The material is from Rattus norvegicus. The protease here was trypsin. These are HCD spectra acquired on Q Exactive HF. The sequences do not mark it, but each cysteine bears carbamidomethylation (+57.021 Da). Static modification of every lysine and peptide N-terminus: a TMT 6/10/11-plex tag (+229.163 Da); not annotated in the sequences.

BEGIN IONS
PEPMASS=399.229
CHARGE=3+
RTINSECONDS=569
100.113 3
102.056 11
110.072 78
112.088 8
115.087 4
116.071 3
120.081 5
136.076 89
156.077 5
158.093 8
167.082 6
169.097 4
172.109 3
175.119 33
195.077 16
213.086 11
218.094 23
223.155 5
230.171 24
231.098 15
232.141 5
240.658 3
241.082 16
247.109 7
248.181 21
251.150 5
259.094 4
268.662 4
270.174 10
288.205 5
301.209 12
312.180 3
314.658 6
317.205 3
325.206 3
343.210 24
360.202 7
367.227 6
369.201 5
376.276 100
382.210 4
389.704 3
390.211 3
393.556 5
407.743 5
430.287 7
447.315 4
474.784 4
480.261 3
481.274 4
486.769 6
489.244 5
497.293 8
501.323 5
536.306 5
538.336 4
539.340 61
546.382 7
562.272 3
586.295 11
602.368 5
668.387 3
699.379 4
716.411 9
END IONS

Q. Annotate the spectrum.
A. {"175.119": "y1", "343.210": "y3", "172.109": "y3++", "480.261": "y4", "317.205": "b1", "430.287": "b2", "501.323": "b3", "602.368": "b4", "716.411": "b5", "158.093": "y1-NH3", "699.379": "b5-NH3", "393.556": "p-NH3+++", "110.072": "imm H", "112.088": "imm R-NH3", "230.171": "tag ion"}

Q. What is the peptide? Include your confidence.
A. SLATNHPAR
How sure: 0.95

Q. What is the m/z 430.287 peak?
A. The annotation at m/z 430.287 is b2, which stands for the first 2 residues (SL), charge 1+.

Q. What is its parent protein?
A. Rho GTPase activating protein 31 (Arhgap31, D4A987), residues 257 to 265.

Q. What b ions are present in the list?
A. b1, b2, b3, b4 and b5.